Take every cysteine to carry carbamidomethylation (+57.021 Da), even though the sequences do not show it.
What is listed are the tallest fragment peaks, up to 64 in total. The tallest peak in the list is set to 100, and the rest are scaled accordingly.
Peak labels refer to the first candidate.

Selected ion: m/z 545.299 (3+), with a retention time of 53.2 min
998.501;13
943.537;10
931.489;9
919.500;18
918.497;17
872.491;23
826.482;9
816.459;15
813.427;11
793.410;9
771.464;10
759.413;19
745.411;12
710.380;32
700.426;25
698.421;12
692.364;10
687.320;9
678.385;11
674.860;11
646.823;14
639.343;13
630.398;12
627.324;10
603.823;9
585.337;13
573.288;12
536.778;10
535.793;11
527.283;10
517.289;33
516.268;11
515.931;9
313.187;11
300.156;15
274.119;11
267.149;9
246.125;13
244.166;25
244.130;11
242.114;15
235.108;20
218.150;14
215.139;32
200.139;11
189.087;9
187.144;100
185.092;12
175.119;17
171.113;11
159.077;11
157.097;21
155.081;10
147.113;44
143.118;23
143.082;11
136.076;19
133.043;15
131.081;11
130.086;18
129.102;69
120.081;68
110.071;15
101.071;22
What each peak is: {"y1": 147.113, "y2": 244.166, "y8": 919.500, "y11²⁺": 603.823, "y12²⁺": 639.343, "y13²⁺": 674.860, "y14²⁺": 710.380, "b2": 215.139, "y1-H2O": 129.102, "y1-NH3": 130.086, "y14-CH4SO²⁺": 678.385, "a2": 187.144}
Candidate: TLAAASSLGM(+15.99)TEKLPK
Assignment confidence: 90%
Mods: oxidation on M10
Chemical formula: C70H124N18O24S
Calculated monoisotopic mass: 1632.8757 Da
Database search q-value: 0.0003
Protein: Large ribosomal subunit protein uL18 (rplR, A0A3E4L2C6)
Species: Bacteroides intestinalis
Observed mass: 1632.875 Da
Stretches of unproven order: T1-L2, S6-L8, G9-L14
Likely also present: SPGVFFGQSVHANGTK, charge 3, m/z 544.94; its peaks: b2 185.092, b3 242.114, y6 627.324, y8 813.427, y10 998.501

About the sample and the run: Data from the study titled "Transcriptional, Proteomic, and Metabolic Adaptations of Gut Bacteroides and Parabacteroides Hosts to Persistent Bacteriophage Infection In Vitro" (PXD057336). Peptides were generated by digestion with trypsin. Recorded with HCD fragmentation (instrument: Orbitrap Exploris 480).